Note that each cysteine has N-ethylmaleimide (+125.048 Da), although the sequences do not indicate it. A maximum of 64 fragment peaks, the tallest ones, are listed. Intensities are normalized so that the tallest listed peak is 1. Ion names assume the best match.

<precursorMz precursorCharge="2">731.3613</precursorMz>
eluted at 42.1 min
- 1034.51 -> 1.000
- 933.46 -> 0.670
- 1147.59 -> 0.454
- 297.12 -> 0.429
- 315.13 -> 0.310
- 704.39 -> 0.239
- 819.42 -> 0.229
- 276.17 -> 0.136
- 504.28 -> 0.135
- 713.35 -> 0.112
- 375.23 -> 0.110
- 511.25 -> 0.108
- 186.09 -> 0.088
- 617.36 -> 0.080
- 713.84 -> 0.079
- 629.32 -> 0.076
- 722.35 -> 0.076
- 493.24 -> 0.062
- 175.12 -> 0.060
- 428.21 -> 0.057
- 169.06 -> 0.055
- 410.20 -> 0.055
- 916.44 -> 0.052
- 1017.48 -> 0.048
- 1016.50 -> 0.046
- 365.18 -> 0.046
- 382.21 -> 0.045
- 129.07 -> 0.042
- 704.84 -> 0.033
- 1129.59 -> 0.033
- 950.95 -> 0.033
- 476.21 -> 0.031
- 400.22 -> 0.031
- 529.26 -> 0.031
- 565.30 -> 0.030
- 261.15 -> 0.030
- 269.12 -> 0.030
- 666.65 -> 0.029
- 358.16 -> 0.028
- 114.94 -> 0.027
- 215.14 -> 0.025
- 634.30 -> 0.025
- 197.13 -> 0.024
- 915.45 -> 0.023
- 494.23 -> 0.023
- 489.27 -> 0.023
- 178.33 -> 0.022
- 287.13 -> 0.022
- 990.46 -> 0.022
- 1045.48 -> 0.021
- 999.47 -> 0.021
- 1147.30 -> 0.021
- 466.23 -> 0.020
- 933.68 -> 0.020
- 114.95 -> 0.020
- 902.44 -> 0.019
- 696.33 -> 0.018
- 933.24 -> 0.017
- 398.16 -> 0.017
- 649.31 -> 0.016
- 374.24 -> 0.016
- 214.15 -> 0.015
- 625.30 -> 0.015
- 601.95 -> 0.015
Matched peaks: 169.06 b2-H2O+ | 175.12 y1+ | 186.09 int. GQ | 197.13 int. LT-H2O | 215.14 int. LT | 276.17 y2+ | 287.13 a3+ | 297.12 b3-H2O+ | 315.13 b3+ | 375.23 y3+ | 400.22 a4+ | 410.20 b4-H2O+ | 428.21 b4+ | 504.28 y4+ | 511.25 b5-H2O+ | 529.26 b5+ | 565.30 y10-H2O++ | 617.36 y5+ | 625.30 b6-H2O+ | 629.32 y11-H2O++ | 704.39 y6+ | 722.35 p-H2O++ | 819.42 y7+ | 915.45 y8-H2O+ | 916.44 y8-NH3+ | 933.46 y8+ | 1016.50 y9-H2O+ | 1017.48 y9-NH3+ | 1034.51 y9+ | 1129.59 y10-H2O+ | 1147.59 y10+
Ranked matches:
1. EGQLTNDSLEVTR | high
PTMs: none
Chemical formula: C59H100N18O25
Calculated monoisotopic mass: 1460.7107 Da
Intensity explained: 83%
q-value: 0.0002
Precursor neutral mass: 1460.708 Da
Order taken from the database: E1-Q3

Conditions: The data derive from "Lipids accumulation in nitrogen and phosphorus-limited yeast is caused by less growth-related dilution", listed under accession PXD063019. Species listed for the study: Yarrowia lipolytica and Rhodotorula toruloides. Conditions of this sample: strain: IFO0880; material: cells; method: label-free data-dependent acquisition, Orbitrap Fusion Lumos. Enzymatic digestion was performed using trypsin. These are HCD spectra.